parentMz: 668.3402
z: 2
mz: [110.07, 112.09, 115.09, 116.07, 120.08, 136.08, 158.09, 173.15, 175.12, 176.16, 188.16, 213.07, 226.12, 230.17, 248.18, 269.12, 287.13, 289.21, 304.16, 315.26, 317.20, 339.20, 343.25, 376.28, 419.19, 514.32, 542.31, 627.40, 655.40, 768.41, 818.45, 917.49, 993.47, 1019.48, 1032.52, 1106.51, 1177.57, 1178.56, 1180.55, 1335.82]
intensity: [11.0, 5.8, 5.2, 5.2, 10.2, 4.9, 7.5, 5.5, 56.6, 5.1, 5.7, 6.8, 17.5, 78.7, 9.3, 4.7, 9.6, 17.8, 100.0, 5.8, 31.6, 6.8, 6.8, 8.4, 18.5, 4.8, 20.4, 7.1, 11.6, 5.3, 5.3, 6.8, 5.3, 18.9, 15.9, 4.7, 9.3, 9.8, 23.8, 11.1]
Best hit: [TMT6plex]-SPQIFDDER
Conf.: confident
Intensity explained: 74%
Backbone bonds with an ion: 6 of 8
Source protein: Unconventional myosin-Id (MYO1D, O94832)
Location: 597-605
Peaks accounted for:
175.12 → y(1)
304.16 → y(2)
419.19 → y(3)
1019.48 → y(8)
317.20 → b(1)
542.31 → b(3)
655.40 → b(4)
917.49 → b(6)
1032.52 → b(7)
158.09 → y(1)-NH3
287.13 → y(2)-NH3
289.21 → a(1)
514.32 → a(3)
627.40 → a(4)
226.12 → int(PQ)
339.20 → int(PQI)
112.09 → Imm-R-NH3
120.08 → Imm-F
230.17 → cleaved tag

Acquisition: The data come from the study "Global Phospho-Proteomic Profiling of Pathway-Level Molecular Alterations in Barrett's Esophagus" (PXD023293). The biological material was derived from Homo sapiens. The sample: material: esophageal biopsy; multiplexed: Barrett's esophagus, paired adjacent normal and non-Barrett's control biopsies. Digestion enzyme: trypsin. Which instrument? Q Exactive HF-X. Multiply charged fragments may be listed at their singly charged m/z, since the data were charge-deconvoluted.